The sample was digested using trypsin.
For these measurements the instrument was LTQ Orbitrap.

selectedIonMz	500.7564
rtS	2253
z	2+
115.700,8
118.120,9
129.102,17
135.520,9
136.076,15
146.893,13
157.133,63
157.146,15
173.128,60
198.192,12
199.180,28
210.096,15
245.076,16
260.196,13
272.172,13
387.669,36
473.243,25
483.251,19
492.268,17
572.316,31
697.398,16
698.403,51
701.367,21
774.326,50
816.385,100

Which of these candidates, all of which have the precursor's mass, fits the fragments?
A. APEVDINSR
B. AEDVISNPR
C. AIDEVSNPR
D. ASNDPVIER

C fits best.

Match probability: 99%
Marked peaks:
m/z 157.13: a2
m/z 272.17: y2
m/z 473.24: y4
m/z 572.32: y5
m/z 816.39: y7